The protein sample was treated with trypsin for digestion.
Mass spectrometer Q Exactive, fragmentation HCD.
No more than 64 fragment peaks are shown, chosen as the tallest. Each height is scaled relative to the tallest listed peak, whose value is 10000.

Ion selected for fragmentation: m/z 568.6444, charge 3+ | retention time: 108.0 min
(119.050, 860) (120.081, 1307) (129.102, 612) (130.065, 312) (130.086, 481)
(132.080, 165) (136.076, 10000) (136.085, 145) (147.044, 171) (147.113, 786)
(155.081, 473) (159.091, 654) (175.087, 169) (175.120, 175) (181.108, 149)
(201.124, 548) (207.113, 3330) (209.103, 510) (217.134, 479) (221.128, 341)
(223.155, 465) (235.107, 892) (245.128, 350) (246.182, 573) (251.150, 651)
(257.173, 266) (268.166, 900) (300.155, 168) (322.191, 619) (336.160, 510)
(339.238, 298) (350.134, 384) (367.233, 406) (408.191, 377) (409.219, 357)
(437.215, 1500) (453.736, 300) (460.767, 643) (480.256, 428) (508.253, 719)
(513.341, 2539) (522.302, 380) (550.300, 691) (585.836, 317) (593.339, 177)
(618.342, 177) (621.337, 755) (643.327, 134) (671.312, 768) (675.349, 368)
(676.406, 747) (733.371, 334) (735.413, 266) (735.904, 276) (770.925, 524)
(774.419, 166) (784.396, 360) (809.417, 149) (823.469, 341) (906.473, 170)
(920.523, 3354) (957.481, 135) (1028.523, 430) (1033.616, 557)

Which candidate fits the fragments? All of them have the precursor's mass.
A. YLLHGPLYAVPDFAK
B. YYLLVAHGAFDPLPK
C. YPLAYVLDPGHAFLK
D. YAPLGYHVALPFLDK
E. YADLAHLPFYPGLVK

E fits best.

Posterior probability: 99%
Assigned peaks: 120.081 -> imm. F | 129.102 -> y1-H2O | 130.086 -> y1-NH3 | 136.076 -> imm. Y | 147.113 -> y1 | 155.081 -> internal PG | 181.108 -> internal AH-CO | 207.113 -> a2 | 209.103 -> internal AH | 217.134 -> internal PF-CO | 223.155 -> internal HL-CO | 235.107 -> b2 | 245.128 -> internal PF | 246.182 -> y2 | 251.150 -> internal HL | 257.173 -> y5++ | 268.166 -> internal PGL | 300.155 -> internal ADL | 336.160 -> b6++ | 350.134 -> b3 | 367.233 -> internal PGLV | 408.191 -> internal PFY | 437.215 -> internal DLAH | 460.767 -> y8++ | 513.341 -> y5 | 585.836 -> y10++ | 671.312 -> b6 | 675.349 -> internal PFYPGL | 676.406 -> y6 | 735.413 -> y13++ | 770.925 -> y14++ | 784.396 -> b7 | 823.469 -> y7 | 920.523 -> y8 | 1028.523 -> b9 | 1033.616 -> y9